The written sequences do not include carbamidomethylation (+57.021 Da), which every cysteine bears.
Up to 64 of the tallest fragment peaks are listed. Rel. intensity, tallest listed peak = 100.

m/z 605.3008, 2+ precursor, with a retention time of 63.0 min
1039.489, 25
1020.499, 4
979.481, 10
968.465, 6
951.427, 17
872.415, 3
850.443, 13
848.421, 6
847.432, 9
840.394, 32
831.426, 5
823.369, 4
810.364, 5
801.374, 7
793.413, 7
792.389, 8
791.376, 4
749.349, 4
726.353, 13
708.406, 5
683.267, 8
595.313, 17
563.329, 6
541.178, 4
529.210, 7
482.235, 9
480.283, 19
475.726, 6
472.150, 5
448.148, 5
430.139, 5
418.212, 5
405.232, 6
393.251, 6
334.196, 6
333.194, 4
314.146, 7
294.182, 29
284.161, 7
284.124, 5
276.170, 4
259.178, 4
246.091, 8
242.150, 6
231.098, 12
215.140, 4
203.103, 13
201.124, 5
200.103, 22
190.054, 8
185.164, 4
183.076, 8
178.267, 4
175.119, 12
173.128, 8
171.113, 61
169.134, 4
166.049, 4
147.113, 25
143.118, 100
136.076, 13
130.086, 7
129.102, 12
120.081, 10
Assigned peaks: 143.118 (a2+), 171.113 (b2+), 840.394 (y7+), 294.182 (y2+), 147.113 (y1+), 1039.489 (y9+), 200.103 (int. AQ), 480.283 (y4+), 595.313 (y5+), 951.427 (y8-NH3+), 726.353 (y6+), 129.102 (y1-H2O+), 120.081 (F immonium), 246.091 (int. NM), 314.146 (int. AQN), 130.086 (y1-NH3+), 393.251 (y3+), 242.150 (b3+), 475.726 (y8-H2O++), 448.148 (int. NMDS), 823.369 (y7-NH3+), 276.170 (y2-H2O+)
What it could be: {"AVAQNMDSVFK": "99%"}
Precursor mass error: +0.9 ppm; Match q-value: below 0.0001; Protein match: Rho GTPase-activating protein 4 (ARHGAP4, P98171); Organism: Homo sapiens; Observed mass: 1208.587 Da; Stretches of unproven order: A1-V2

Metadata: The sample was obtained from Homo sapiens. Cleaved with trypsin. Run on Orbitrap Fusion Lumos, fragmented with HCD.